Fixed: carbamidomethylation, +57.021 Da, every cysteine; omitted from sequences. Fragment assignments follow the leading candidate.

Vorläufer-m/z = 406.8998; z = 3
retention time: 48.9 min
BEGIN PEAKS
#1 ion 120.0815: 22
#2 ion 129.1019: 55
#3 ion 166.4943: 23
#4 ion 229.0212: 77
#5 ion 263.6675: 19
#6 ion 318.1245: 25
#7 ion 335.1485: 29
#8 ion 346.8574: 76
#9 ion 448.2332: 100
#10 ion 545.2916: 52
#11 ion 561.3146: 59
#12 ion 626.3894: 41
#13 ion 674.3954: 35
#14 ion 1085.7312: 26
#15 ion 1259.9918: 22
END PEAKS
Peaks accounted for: 318.1245 is y2-17; 335.1485 is y2; 448.2332 is y3; 545.2916 is b5; 561.3146 is y4; 674.3954 is y5
Candidates, best first:
* KTDTVLILCR | 90%
Formula: C52H95N15O16S; Theoretical neutral mass: 1217.6802 Da; Precursor mass error: -2.1 ppm; Explained intensity: 45%; Cleavages seen: 4 of 9; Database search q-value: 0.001; From protein: Calcyclin-binding protein (CACYBP, Q9HB71); Protein positions: 146-155; Organism: Homo sapiens; Measured neutral mass: 1217.678 Da; Order not fixed by the main ion series: K1-V5, C9-R10

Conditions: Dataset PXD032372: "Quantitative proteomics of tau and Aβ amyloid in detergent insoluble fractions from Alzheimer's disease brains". The analysed material came from Homo sapiens. The sample was digested using Lys-N. Acquisition details: instrument Orbitrap Eclipse, fragmentation HCD.